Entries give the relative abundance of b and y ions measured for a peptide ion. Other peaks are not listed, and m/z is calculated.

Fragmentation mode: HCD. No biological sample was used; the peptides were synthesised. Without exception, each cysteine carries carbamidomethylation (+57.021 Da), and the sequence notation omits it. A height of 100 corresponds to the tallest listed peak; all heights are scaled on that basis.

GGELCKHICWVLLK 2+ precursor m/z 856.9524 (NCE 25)
115.050 | 2 = b2
147.113 | 24 = y1
244.093 | 19 = b3
260.197 | 32 = y2
357.177 | 15 = b4
373.281 | 47 = y3
472.349 | 8 = y4
517.208 | 25 = b5
528.242 | 5 = b9++
621.281 | 23 = b10++
645.302 | 13 = b6
658.429 | 9 = y5
670.816 | 38 = b11++
678.868 | 31 = y10++
727.358 | 100 = b12++
735.410 | 26 = y11++
783.900 | 89 = b13++
799.931 | 6 = y12++
818.459 | 30 = y6
895.445 | 41 = b8
931.543 | 29 = y7
1055.476 | 7 = b9
1068.602 | 58 = y8
1196.697 | 22 = y9
1241.555 | 11 = b10
1340.624 | 38 = b11
1356.728 | 18 = y10
1453.708 | 20 = b12
1566.792 | 8 = b13

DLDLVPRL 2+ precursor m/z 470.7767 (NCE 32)
229.118 | 33 = b2
288.203 | 1 = y2
344.145 | 33 = b3
385.256 | 47 = y3
457.229 | 3 = b4
484.324 | 43 = y4
597.408 | 51 = y5
712.435 | 100 = y6

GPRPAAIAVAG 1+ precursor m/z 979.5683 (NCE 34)
155.081 | 9 = b2
311.183 | 100 = b3
408.235 | 3 = b4
479.272 | 6 = b5
550.310 | 10 = b6
663.394 | 10 = b7
669.393 | 8 = y8
734.431 | 8 = b8
825.494 | 15 = y9
833.499 | 8 = b9
904.536 | 16 = b10
922.547 | 14 = y10

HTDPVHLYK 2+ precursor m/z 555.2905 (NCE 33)
147.113 | 96 = y1
239.114 | 45 = b2
310.176 | 63 = y2
344.164 | 100 = b6++
354.141 | 34 = b3
400.706 | 52 = b7++
423.260 | 20 = y3
550.262 | 69 = b5
560.319 | 26 = y4
687.321 | 34 = b6
756.440 | 63 = y6
871.467 | 31 = y7
972.515 | 45 = y8

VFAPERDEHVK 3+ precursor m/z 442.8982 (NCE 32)
147.113 | 32 = y1
192.124 | 1 = y3++
246.181 | 25 = y2
247.144 | 24 = b2
318.181 | 2 = b3
383.240 | 6 = y3
392.209 | 3 = y6++
415.234 | 2 = b4
505.257 | 63 = y8++
512.283 | 9 = y4
540.775 | 100 = y9++
614.309 | 69 = y10++
783.411 | 2 = y6
912.453 | 2 = y7
1009.506 | 13 = y8
1080.543 | 1 = y9
1081.506 | 5 = b9

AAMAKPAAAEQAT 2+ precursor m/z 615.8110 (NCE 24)
120.066 | 11 = y1
143.081 | 14 = b2
191.103 | 27 = y2
274.122 | 10 = b3
319.161 | 14 = y3
345.159 | 31 = b4
392.213 | 6 = b9++
448.204 | 4 = y4
456.734 | 50 = b10++
473.254 | 13 = b5
519.241 | 6 = y5
520.763 | 100 = b11++
544.774 | 11 = y11++
556.282 | 76 = b12++
570.307 | 4 = b6
641.344 | 12 = b7
712.381 | 23 = b8
758.368 | 18 = y8
783.418 | 43 = b9
886.463 | 6 = y9
912.461 | 57 = b10
957.500 | 9 = y10
1040.519 | 36 = b11

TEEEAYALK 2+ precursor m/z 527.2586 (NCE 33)
147.113 | 49 = y1
231.098 | 70 = b2
260.197 | 18 = y2
331.234 | 30 = y3
360.140 | 5 = b3
489.183 | 2 = b4
494.297 | 17 = y4
565.334 | 25 = y5
694.377 | 32 = y6
823.420 | 100 = y7
952.462 | 14 = y8